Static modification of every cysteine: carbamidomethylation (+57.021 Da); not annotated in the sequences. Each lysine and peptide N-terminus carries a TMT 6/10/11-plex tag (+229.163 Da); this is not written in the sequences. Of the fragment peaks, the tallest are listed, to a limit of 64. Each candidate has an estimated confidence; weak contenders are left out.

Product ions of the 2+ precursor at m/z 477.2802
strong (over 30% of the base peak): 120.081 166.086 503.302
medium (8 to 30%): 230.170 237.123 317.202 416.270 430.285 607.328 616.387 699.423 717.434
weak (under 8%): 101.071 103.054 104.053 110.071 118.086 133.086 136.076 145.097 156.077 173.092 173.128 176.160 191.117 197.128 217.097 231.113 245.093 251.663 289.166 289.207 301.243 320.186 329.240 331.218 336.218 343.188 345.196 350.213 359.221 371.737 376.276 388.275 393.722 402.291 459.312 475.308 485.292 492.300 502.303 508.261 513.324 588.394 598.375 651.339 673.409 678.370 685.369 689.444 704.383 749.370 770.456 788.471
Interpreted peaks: 166.086 (y1 +F) | 237.123 (y2 +A) | 317.202 (b1 +S) | 416.270 (b2 +V) | 503.302 (b3 +S) | 616.387 (b4 +L) | 717.434 (b5 +T) | 788.471 (b6 +A) | 485.292 (b3-H2O) | 598.375 (b4-H2O) | 699.423 (b5-H2O) | 770.456 (b6-H2O) | 289.207 (a1) | 388.275 (a2) | 475.308 (a3) | 588.394 (a4) | 689.444 (a5) | 145.097 (int TA-CO) | 173.092 (int TA) | 120.081 (imm(F)) | 230.170 (whole tag)
Assignment: SVSLTAF (0.99)
Elemental formula: C41[13C]4H73N8[15N]O13
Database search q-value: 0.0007
Source protein: Complement C3 (C3, A0A8C0NYP3)
Organism: Canis lupus
Termini: one end was not made by the enzyme
Order taken from the database: none

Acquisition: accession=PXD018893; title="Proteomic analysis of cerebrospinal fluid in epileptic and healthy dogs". The sample under study is from Canis lupus familiaris. The sample: material: cerebrospinal fluid. Protease used: trypsin. The instrument in this experiment was Q Exactive Plus.